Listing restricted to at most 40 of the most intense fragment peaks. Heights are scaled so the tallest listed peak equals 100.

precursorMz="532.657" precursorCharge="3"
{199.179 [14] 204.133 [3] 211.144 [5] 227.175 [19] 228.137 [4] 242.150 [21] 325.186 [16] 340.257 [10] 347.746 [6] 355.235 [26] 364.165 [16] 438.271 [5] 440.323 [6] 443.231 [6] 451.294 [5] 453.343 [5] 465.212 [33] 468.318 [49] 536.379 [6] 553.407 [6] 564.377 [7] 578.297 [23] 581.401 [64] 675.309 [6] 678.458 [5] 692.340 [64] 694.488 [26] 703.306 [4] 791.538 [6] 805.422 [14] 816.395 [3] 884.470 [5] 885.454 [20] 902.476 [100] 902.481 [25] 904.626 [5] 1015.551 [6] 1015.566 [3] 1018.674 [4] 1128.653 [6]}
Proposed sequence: IILQILPLNLTC[Carbamidomethyl]GK (very high)
Elemental formula: C73H130N18O19S | Backbone bonds with an ion: 11 of 13 | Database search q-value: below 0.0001 | Measured neutral mass: 1594.949 Da | Residues whose order the peaks leave open: G13-K14
Fragment assignments:
{199.179 [14][a2+] 204.133 [3][y2+] 211.144 [5][int LP] 227.175 [19][b2+] 228.137 [4][unassigned] 242.150 [21][int LQ] 325.186 [16][int PLN] 340.257 [10][b3+] 347.746 [6][unassigned] 355.235 [26][int ILQ] 364.165 [16][y3+] 438.271 [5][int LPLN] 440.323 [6][a4+] 443.231 [6][y8-NH3++] 451.294 [5][b4-NH3+] 453.343 [5][unassigned] 465.212 [33][y4+] 468.318 [49][b4+] 536.379 [6][unassigned] 553.407 [6][a5+] 564.377 [7][b5-NH3+] 578.297 [23][y5+] 581.401 [64][b5+] 675.309 [6][y6-NH3+] 678.458 [5][unassigned] 692.340 [64][y6+] 694.488 [26][b6+] 703.306 [4][unassigned] 791.538 [6][b7+] 805.422 [14][y7+] 816.395 [3][unassigned] 884.470 [5][y8-H2O+] 885.454 [20][y8-NH3+] 902.476 [100][y8+] 902.481 [25][unassigned] 904.626 [5][b8+] 1015.551 [6][unassigned] 1015.566 [3][y9+] 1018.674 [4][b9+] 1128.653 [6][y10+]}

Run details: Derived from Sus scrofa domesticus. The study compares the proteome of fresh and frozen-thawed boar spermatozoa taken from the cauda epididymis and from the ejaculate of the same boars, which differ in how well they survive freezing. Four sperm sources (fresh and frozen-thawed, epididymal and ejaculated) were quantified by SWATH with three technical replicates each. Digested with trypsin. Instrument used: TripleTOF 5600.